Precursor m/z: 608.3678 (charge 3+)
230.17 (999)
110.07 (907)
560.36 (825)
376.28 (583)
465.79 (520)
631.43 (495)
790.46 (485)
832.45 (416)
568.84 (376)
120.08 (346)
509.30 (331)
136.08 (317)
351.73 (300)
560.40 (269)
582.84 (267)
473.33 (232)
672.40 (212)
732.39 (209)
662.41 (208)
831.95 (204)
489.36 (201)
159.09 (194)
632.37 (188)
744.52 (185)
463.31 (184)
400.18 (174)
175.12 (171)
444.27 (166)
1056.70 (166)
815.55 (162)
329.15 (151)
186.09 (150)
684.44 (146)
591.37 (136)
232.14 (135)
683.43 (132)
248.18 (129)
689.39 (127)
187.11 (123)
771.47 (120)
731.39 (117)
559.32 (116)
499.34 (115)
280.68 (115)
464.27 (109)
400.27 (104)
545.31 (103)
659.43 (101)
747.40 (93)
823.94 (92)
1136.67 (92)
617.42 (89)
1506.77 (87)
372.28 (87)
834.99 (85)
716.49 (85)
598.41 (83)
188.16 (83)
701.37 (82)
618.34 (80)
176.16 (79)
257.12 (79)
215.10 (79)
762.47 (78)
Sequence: [TMT6plex]-K[TMT6plex]DIDSFVPSK[TMT6plex]
Estimated probability: 0.99
Molecular formula: C75[13C]12H142N15[15N]3O23; Calculated mass: 1822.0809 Da; Precursor error: +0.4 ppm; Share of listed intensity explained: 35%; Bonds covered: 7 of 9; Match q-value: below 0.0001; Protein: Dihydrolipoyllysine-residue acetyltransferase component of pyruvate dehydrogenase complex, mitochondrial (Dlat, Q8BMF4); Protein positions: 382-391; Measured neutral mass: 1822.082 Da
Annotation: 230.17: whole tag, 560.36: y3, 376.28: y1, 465.79: b4++, 120.08: F immonium, 509.30: b5++, 351.73: b2++, 582.84: b6++, 632.37: b7++, 463.31: y2, 684.44: b2-H2O, 280.68: y3++, 659.43: y4

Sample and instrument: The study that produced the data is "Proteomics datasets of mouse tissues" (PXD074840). Material from Mus musculus was analysed. Conditions of this sample: strain: C57BL/6N; sex: male and female mixed in TMT set. Digestion enzyme: trypsin. Instrument: Orbitrap Exploris 240, HCD.